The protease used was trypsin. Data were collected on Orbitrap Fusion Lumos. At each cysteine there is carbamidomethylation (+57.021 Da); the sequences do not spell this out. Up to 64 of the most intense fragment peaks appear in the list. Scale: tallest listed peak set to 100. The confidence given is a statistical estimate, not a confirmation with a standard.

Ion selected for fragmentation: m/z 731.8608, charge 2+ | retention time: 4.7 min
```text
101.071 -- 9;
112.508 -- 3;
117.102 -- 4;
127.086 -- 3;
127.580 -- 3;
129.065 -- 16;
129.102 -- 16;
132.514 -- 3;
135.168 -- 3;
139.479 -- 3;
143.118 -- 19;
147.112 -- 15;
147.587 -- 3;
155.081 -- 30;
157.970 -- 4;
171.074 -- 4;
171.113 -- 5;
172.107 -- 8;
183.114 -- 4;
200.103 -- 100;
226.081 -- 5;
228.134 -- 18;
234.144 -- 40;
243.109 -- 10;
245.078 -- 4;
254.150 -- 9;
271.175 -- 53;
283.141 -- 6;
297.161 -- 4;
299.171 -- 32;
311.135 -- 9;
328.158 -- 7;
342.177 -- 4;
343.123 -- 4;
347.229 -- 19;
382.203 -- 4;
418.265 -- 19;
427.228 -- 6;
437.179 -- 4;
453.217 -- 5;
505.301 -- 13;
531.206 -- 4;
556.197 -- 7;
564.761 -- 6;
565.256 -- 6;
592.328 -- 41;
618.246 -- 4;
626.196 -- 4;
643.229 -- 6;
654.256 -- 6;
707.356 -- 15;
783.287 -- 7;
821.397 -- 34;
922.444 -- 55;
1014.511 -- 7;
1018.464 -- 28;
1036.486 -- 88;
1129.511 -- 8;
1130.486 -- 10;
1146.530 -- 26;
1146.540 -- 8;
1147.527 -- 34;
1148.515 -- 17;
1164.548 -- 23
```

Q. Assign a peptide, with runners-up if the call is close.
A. AGAVQNTNDSSALSK
Assignment confidence: confident

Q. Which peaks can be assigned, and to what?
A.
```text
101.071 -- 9 [a2];
112.508 -- 3 [unassigned];
117.102 -- 4 [unassigned];
127.086 -- 3 [unassigned];
127.580 -- 3 [unassigned];
129.065 -- 16 [b2];
129.102 -- 16 [y1-18];
132.514 -- 3 [unassigned];
135.168 -- 3 [unassigned];
139.479 -- 3 [unassigned];
143.118 -- 19 [internal AV-28];
147.112 -- 15 [y1];
147.587 -- 3 [unassigned];
155.081 -- 30 [unassigned];
157.970 -- 4 [unassigned];
171.074 -- 4 [unassigned];
171.113 -- 5 [internal AV];
172.107 -- 8 [a3];
183.114 -- 4 [unassigned];
200.103 -- 100 [b3];
226.081 -- 5 [unassigned];
228.134 -- 18 [internal VQ];
234.144 -- 40 [y2];
243.109 -- 10 [internal QN];
245.078 -- 4 [unassigned];
254.150 -- 9 [unassigned];
271.175 -- 53 [a4];
283.141 -- 6 [unassigned];
297.161 -- 4 [unassigned];
299.171 -- 32 [b4];
311.135 -- 9 [unassigned];
328.158 -- 7 [unassigned];
342.177 -- 4 [internal VQN];
343.123 -- 4 [unassigned];
347.229 -- 19 [y3];
382.203 -- 4 [unassigned];
418.265 -- 19 [y4];
427.228 -- 6 [b5];
437.179 -- 4 [unassigned];
453.217 -- 5 [y9-17^2+];
505.301 -- 13 [y5];
531.206 -- 4 [unassigned];
556.197 -- 7 [unassigned];
564.761 -- 6 [unassigned];
565.256 -- 6 [unassigned];
592.328 -- 41 [y6];
618.246 -- 4 [unassigned];
626.196 -- 4 [unassigned];
643.229 -- 6 [unassigned];
654.256 -- 6 [unassigned];
707.356 -- 15 [y7];
783.287 -- 7 [unassigned];
821.397 -- 34 [y8];
922.444 -- 55 [y9];
1014.511 -- 7 [unassigned];
1018.464 -- 28 [unassigned];
1036.486 -- 88 [y10];
1129.511 -- 8 [unassigned];
1130.486 -- 10 [unassigned];
1146.530 -- 26 [unassigned];
1146.540 -- 8 [y11-18];
1147.527 -- 34 [y11-17];
1148.515 -- 17 [unassigned];
1164.548 -- 23 [y11]
```

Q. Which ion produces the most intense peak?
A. The peak at m/z 200.103 belongs to b3, i.e. the first 3 residues (AGA), charge 1+.

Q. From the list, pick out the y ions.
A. y1, y2, y3, y4, y5, y6, y7, y8, y9, y10 and y11.

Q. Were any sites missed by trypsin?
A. Missed sites: 0.